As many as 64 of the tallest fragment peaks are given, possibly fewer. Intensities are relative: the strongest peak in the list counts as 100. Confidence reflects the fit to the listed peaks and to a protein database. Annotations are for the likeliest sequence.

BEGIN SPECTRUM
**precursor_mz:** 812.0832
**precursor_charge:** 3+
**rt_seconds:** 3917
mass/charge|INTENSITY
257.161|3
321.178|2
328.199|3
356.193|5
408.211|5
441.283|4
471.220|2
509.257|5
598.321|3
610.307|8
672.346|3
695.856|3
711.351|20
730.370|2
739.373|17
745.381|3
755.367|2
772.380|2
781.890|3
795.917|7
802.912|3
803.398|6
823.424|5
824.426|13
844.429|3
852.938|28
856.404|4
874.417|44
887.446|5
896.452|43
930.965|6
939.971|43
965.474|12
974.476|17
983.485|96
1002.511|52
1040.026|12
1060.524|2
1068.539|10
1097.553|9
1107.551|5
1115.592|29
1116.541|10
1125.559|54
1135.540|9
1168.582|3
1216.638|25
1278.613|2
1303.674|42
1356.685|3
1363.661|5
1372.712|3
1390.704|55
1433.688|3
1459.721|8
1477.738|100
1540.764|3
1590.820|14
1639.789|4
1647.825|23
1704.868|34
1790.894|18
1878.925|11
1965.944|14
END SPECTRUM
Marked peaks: y3 +SSK at 321.178, y4 +S at 408.211, y5 +T at 509.257, y6 +T at 610.307, y7 +T at 711.351, y8 +Y at 874.417, y9 +K at 1002.511, y10 +I at 1115.592, y11 +T at 1216.638, y12 +S at 1303.674, y13 +S at 1390.704, y13^2+ at 695.856, y14 +S at 1477.738, y14^2+ at 739.373, y15 +L at 1590.820, y15^2+ at 795.917, y16^2+ +G at 824.426, y17 +G at 1704.868, y17^2+ at 852.938, y18^2+ +S at 896.452, y19 +S at 1878.925, y19^2+ at 939.971, y20 +S at 1965.944, y20^2+ at 983.485, y21^2+ +L at 1040.026, y22^2+ +G at 1068.539, y24^2+ +GG at 1125.559, b5 at 356.193, b9 at 730.370, y8-18 at 856.404, y14-18 at 1459.721, y18-18^2+ at 887.446, y19-18^2+ at 930.965, y20-18^2+ at 974.476, y24-18^2+ at 1116.541, a5 at 328.199
Peptide call: AIGGGLSSSGGLSSSTIKYTTTSSSK (confident)
Modifications: none | Formula: C101H172N28O41 | Monoisotopic mass: 2433.2235 Da | Mass error: +1.8 ppm | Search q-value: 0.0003 | Neutral mass: 2433.228 Da | Stretches of unproven order: A1-I2, S24-K26

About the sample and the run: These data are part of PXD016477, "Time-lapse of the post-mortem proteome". Sample species: Mus musculus. Sample conditions: strain: CBB6F1; material: mandible (dentary); genotype: wild type; treatment: post-mortem at 21 °C; time: 24 h post-mortem. The proteins underwent trypsin digestion. Instrument = Q Exactive.